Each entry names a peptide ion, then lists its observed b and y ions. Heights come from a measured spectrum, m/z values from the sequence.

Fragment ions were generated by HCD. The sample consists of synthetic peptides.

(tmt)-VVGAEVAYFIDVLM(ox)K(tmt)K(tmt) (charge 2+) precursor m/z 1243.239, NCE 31
1801.070 ... 8% = y11
1702.001 ... 29% = y10
1630.964 ... 27% = y9
1605.909 ... 14% = b13
1492.825 ... 24% = b12
1467.901 ... 42% = y8
1393.756 ... 75% = b11
1320.833 ... 36% = y7
1278.729 ... 44% = b10
1207.748 ... 42% = y6
1165.646 ... 56% = b9
1092.722 ... 69% = y5
1079.123 ... 39% = y15^2
1055.605 ... 25% = b15^2
1029.589 ... 10% = y14^2
1018.577 ... 73% = b8
993.653 ... 27% = y4
901.039 ... 12% = y11^2
880.569 ... 24% = y3
855.514 ... 100% = b7
815.986 ... 7% = y9^2
784.477 ... 95% = b6
733.534 ... 20% = y2
685.408 ... 86% = b5
556.366 ... 31% = b4
485.328 ... 20% = b3
428.307 ... 56% = b2
376.276 ... 31% = y1
329.239 ... 64% = b1

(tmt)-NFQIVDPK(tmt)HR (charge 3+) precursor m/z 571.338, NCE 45
1093.668 ... 2% = y7
980.584 ... 4% = y6
946.520 ... 26% = b6
831.493 ... 10% = b5
766.489 ... 40% = y4
732.424 ... 21% = b4
619.340 ... 76% = b3
611.367 ... 26% = y8^2
491.282 ... 39% = b2
383.748 ... 100% = y4^2
344.213 ... 51% = b1
312.178 ... 12% = y2
175.119 ... 77% = y1

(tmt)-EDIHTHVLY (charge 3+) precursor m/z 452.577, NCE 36
825.430 ... 41% = b5
724.383 ... 51% = b4
587.324 ... 45% = b3
531.293 ... 6% = y4
481.748 ... 37% = b6^2
474.240 ... 100% = b2
413.219 ... 21% = b5^2
362.695 ... 17% = b4^2
359.213 ... 7% = b1
295.165 ... 8% = y2
182.081 ... 27% = y1

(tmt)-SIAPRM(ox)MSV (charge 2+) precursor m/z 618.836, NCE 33
920.469 ... 9% = y8
807.385 ... 9% = y7
754.477 ... 4% = b5
736.348 ... 10% = y6
560.296 ... 24% = b8^2
516.780 ... 11% = b7^2
501.323 ... 100% = b3
483.194 ... 4% = y4
451.260 ... 12% = b6^2
430.286 ... 40% = b2
377.742 ... 61% = b5^2
336.159 ... 6% = y3
317.202 ... 56% = b1
205.118 ... 42% = y2
118.086 ... 5% = y1

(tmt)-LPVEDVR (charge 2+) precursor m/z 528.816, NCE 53
783.445 ... 2% = b5
714.378 ... 3% = y6
668.418 ... 1% = b4
539.375 ... 5% = b3
440.307 ... 4% = b2
389.214 ... 3% = y3
343.254 ... 32% = b1
274.187 ... 100% = y2
175.119 ... 70% = y1